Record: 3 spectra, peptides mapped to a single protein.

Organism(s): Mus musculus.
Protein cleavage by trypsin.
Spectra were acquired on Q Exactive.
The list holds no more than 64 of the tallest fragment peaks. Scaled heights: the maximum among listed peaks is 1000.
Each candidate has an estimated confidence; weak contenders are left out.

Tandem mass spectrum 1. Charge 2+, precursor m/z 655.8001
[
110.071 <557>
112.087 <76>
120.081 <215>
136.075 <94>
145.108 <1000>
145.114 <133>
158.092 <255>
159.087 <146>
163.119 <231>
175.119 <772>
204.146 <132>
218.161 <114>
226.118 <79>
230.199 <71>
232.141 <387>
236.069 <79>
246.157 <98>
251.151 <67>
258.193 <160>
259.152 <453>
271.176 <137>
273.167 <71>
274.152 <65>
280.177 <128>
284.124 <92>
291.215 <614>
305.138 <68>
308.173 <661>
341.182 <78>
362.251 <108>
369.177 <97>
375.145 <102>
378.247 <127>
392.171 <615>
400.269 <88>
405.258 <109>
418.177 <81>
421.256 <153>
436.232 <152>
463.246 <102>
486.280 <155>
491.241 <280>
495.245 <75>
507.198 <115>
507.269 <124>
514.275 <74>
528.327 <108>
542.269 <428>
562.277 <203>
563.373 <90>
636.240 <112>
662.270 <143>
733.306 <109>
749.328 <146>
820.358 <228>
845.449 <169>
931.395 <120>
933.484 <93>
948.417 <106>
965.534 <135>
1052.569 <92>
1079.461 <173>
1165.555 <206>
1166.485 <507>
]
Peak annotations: 112.087 is imm R-NH3; 145.108 is intact tag; 158.092 is y1-NH3; 175.119 is y1; 204.146 is a1; 232.141 is b1; 375.145 is y3-NH3; 392.171 is y3; 463.246 is a3; 491.241 is b3; 507.198 is y4; 562.277 is b4; 636.240 is y5; 749.328 is y6; 820.358 is y7; 931.395 is y8-NH3; 948.417 is y8; 1079.461 is b8
Best hit: [+144.1021]-SMQAIEDC[+57.0215]GR
Reliability: 0.99

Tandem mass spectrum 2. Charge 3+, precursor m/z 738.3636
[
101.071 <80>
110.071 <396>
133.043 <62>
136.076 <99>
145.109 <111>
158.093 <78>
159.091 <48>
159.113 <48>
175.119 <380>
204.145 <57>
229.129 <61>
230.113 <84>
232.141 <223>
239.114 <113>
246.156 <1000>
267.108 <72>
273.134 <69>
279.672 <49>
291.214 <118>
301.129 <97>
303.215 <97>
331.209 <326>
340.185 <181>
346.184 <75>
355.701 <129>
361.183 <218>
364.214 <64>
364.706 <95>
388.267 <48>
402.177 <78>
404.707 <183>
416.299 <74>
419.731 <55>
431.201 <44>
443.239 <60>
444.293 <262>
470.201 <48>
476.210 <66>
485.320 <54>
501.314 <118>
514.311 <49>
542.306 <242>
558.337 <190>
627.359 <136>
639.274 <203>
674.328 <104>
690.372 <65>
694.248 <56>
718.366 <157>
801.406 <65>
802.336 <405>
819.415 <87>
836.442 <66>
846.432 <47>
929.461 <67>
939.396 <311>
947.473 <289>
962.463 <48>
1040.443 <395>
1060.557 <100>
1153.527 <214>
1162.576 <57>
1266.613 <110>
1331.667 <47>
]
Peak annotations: 101.071 is imm Q; 110.071 is imm H; 133.043 is imm C(cam); 136.076 is imm Y; 145.109 is intact tag; 158.093 is y1-NH3; 175.119 is y1; 204.145 is a1; 229.129 is y2-NH3; 230.113 is TQ internal; 232.141 is b1; 239.114 is TH internal; 246.156 is y2; 273.134 is HY-CO internal; 301.129 is HY internal; 303.215 is a2; 331.209 is b2; 361.183 is y3; 402.177 is THY internal; 416.299 is a3; 444.293 is b3; 470.201 is y7 2+; 476.210 is y4; 501.314 is b4; 558.337 is b5; 639.274 is y5; 690.372 is a6; 718.366 is b6; 801.406 is b7-H2O; 802.336 is y6; 819.415 is b7; 929.461 is b8-H2O; 939.396 is y7; 947.473 is b8; 1040.443 is y8; 1060.557 is b9; 1153.527 is y9; 1266.613 is y10
Best hit: [+144.1021]-SVIGGC[+57.0215]TQLLTHYYDDAR
Reliability: 0.99

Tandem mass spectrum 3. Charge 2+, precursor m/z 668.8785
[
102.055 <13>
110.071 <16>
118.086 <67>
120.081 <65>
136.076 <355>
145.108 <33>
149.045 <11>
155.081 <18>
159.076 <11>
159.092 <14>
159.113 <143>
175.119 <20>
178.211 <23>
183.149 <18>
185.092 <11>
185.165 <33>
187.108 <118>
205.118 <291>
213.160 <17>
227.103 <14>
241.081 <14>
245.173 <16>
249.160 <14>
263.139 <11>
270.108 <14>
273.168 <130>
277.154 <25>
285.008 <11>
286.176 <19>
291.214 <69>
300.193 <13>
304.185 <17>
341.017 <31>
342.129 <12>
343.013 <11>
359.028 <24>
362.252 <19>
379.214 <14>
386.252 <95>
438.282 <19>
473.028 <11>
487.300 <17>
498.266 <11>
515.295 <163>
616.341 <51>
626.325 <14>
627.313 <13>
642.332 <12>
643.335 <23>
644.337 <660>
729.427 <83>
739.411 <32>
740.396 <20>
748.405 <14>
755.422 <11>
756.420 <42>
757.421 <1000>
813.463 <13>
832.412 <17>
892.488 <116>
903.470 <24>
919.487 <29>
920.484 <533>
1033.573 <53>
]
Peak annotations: 102.055 is imm E; 118.086 is y1; 136.076 is imm Y; 145.108 is intact tag; 185.165 is LV-CO internal; 187.108 is y2-H2O; 205.118 is y2; 213.160 is LV internal; 245.173 is a1; 249.160 is LY-CO internal; 273.168 is b1; 277.154 is LY internal; 286.176 is y3-H2O; 300.193 is LVS internal; 304.185 is y3; 386.252 is b2; 487.300 is a3; 498.266 is b3-NH3; 515.295 is b3; 616.341 is a4; 626.325 is b4-H2O; 627.313 is b4-NH3; 644.337 is b4; 729.427 is a5; 739.411 is b5-H2O; 740.396 is b5-NH3; 757.421 is b5; 892.488 is a6; 920.484 is b6; 1033.573 is b7
Best hit: [+144.1021]-QIEELYLVSV
Reliability: 0.99

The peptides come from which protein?
Long-chain-fatty-acid--CoA ligase 6 (Acsl6, Q91WC3).

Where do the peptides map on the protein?
SVIGGCTQLLTHYYDDAR (73-90), SMQAIEDCGR (247-256), QIEELYLVSV (688-697).

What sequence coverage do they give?
5%, that is 38 of 697 residues.